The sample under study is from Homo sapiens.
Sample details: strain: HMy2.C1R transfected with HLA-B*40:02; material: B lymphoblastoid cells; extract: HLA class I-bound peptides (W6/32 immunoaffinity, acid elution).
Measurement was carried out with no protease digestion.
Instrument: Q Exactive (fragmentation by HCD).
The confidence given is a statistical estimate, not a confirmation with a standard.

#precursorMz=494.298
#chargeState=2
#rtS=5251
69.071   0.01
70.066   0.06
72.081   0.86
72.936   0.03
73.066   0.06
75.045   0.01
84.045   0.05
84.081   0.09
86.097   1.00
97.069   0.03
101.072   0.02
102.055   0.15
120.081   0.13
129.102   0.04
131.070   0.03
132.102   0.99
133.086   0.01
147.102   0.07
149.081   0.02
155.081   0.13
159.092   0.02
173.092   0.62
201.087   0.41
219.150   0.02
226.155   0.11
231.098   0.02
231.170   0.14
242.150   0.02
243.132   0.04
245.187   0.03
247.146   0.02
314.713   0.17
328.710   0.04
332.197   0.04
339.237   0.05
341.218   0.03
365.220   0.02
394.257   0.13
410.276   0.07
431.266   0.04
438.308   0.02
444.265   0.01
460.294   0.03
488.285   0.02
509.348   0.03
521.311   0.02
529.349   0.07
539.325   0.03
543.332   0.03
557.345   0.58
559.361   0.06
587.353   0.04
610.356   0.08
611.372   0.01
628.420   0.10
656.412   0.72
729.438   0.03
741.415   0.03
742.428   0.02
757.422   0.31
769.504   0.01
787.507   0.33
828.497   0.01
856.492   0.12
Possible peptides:
1) AEPKLAFVI | confident
Theoretical neutral mass: 986.5801 Da
Cleavages seen: 4 of 8
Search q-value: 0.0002
Protein: Large ribosomal subunit protein uL30 (RPL7, P18124)
Residues: 85-93
Organism: Homo sapiens
Neutral mass: 986.581 Da
Fragment ions:
immonium P: 70.066
immonium V: 72.081
immonium E-18: 84.045
immonium K-17: 84.081
immonium L/I: 86.097
immonium E: 102.055
immonium F: 120.081
y1: 132.102
a2: 173.092
b2: 201.087
FV-28 internal: 219.150
PK internal: 226.155
y2: 231.170
FV internal: 247.146
LAF internal: 332.197
PKL internal: 339.237
y7(2+): 394.257
PKLA internal: 410.276
y4-18: 431.266
KLAF internal: 460.294
b5-18: 521.311
PKLAF internal: 557.345
b6: 610.356
PKLAFV internal: 656.412
b7: 757.422
y7: 787.507
a8: 828.497
b8: 856.492